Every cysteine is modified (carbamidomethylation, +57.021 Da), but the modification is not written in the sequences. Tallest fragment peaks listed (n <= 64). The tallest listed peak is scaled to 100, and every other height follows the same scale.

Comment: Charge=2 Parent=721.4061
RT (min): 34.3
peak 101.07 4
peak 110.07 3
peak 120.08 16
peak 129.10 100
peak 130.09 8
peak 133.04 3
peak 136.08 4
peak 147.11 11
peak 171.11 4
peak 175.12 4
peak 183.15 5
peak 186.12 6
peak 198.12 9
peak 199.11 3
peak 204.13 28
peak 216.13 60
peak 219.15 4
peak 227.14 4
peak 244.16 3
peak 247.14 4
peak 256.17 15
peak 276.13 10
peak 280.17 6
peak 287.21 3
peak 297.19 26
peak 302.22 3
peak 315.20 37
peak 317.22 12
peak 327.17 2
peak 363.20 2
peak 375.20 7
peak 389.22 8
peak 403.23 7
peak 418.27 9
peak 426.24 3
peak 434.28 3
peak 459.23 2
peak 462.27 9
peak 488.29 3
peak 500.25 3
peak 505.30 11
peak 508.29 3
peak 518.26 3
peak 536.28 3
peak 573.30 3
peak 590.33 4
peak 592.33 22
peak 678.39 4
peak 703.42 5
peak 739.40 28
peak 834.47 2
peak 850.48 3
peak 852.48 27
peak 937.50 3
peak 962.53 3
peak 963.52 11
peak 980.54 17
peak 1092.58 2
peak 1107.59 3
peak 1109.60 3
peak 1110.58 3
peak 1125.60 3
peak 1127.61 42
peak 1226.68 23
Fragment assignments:
147.11 y1 +K
204.13 y2 +G
317.22 y3 +L
418.27 y4 +T
505.30 y5 +S
592.33 y6 +S
739.40 y7 +F
852.48 y8 +L
980.54 y9 +Q
1127.61 y10 +F
1226.68 y11 +V
216.13 b2 +SK
315.20 b3 +V
462.27 b4 +F
590.33 b5 +Q
703.42 b6 +L
850.48 b7 +F
1125.60 b10 +SST
129.10 y1-H2O
130.09 y1-NH3
186.12 y2-H2O
834.47 y8-H2O
962.53 y9-H2O
963.52 y9-NH3
1109.60 y10-H2O
1110.58 y10-NH3
198.12 b2-H2O
199.11 b2-NH3
297.19 b3-H2O
573.30 b5-NH3
1107.59 b10-H2O
287.21 a3
434.28 a4
171.11 int. LG
219.15 int. VF-CO
247.14 int. VF
276.13 int. FQ
389.22 int. FQL
488.29 int. VFQL
101.07 imm(Q)
120.08 imm(F)
Ranking:
1. SKVFQLFSSTLGK (0.99)
Molecular formula: C67H108N16O19; Monoisotopic mass: 1440.7977 Da; Mass error: -0.0 ppm; Matched intensity: 86%; Bond coverage: 11 of 12; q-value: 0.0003; Precursor neutral mass: 1440.798 Da; Residues the ladder does not order: S1-K2

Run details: The sample derives from Ursus arctos arctos. The digestion used trypsin. How were the spectra acquired? On Q Exactive HF, using HCD.